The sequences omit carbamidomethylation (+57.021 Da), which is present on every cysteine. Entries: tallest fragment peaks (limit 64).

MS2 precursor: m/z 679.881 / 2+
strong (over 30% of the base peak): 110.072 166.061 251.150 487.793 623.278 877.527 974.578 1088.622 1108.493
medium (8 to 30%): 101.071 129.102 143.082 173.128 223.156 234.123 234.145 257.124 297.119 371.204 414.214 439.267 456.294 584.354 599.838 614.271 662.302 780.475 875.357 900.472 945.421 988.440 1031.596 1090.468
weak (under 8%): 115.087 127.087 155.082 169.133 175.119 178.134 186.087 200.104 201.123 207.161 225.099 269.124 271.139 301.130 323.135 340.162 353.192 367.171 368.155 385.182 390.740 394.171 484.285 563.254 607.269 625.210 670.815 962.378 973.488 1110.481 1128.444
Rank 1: AAQGGPPPVQPLAR
Assignment confidence: confident
Modifications: none | Monoisotopic mass: 1357.7466 Da | Explained intensity: 39% | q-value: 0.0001 | Protein's organism: Nezara viridula | Neutral mass: 1357.747 Da
Ion assignments: 101.071: imm. Q, 115.087: a2, 143.082: b2, 175.119: y1, 257.124: internal AQG, 271.139: b3, 340.162: internal QGGP, 367.171: b5-H2O, 368.155: b5-NH3, 385.182: b5, 390.740: y7++, 439.267: y8++, 456.294: y4, 487.793: y9++, 584.354: y5, 780.475: y7, 877.527: y8, 974.578: y9, 1031.596: y10, 1088.622: y11

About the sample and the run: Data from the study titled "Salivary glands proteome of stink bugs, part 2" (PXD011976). The sample was sourced from Nezara viridula. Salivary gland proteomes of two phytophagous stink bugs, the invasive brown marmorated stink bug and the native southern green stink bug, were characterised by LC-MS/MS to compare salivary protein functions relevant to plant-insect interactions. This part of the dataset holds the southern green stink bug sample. Conditions of this sample: material: salivary glands; sex and stage: mature female; extract: soluble protein extract, trypsin digest. Protease for the digest: trypsin. Instrument | Q Exactive Plus.